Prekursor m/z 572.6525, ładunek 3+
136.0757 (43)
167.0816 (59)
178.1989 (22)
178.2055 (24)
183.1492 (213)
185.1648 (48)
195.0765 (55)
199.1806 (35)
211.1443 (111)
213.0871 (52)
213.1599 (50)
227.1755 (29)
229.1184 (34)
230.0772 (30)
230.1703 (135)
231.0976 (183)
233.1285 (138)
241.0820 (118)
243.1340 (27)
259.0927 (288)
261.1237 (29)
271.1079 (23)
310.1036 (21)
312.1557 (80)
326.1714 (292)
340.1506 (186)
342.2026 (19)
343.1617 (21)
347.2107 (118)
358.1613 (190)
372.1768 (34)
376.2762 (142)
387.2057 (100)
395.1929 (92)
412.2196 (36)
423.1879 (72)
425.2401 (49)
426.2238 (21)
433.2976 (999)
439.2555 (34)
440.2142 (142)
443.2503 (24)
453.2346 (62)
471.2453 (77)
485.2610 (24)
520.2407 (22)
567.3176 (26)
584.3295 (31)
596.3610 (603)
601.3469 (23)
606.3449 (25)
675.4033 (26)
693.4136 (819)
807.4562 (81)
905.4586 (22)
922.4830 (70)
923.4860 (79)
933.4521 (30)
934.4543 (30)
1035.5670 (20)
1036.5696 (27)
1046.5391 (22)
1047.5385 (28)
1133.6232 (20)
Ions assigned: y1+ +K[+229.1629] (376.2762) | y2+ +G (433.2976) | y3+ +Y (596.3610) | y4+ +P (693.4136) | y4++ (347.2107) | y5+ +N (807.4562) | y6+ +D (922.4830) | y7+ +L (1035.5670) | b2+ +EE (259.0927) | b3+ +V (358.1613) | b4+ +L (471.2453) | b5+ +L (584.3295) | y4-H2O+ (675.4033) | y6-NH3+ (905.4586) | b2-H2O+ (241.0820) | b3-H2O+ (340.1506) | b4-H2O+ (453.2346) | a2+ (231.0976) | a4+ (443.2503) | internal LP-CO (183.1492) | internal VL-CO (185.1648) | internal LL-CO (199.1806) | internal LP (211.1443) | internal VL (213.1599) | internal LL (227.1755) | internal EV (229.1184) | internal DN (230.0772) | internal PY-CO (233.1285) | internal PY (261.1237) | internal PLD (326.1714) | internal EVL (342.2026) | internal LDN (343.1617) | internal LPLD (439.2555) | internal PLDN (440.2142) | immonium Y (136.0757) | tag ion (230.1703) | y6+ isotope (923.4860)
Leading candidate: EEVLLPLDNPYGK[+229.1629]
Chance of being right: 0.99
Modifications: a TMT 6/10/11-plex tag on K13
Precursor error: +0.7 ppm
Share of listed intensity explained: 84%
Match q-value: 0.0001
Order not fixed by the main ion series: none

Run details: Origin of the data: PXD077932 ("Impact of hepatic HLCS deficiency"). Biological source: Mus musculus. Conditions of this sample: run type: fraction series; material: liver; genotype: Hlcs floxed; time: 24 h fasted; tmt mix: eGFP-injected control and iCre-injected Hlcs liver knockout; fraction: 18. Enzyme: trypsin. The peptide ions were fragmented by HCD; the mass spectrometer was Orbitrap Fusion Lumos.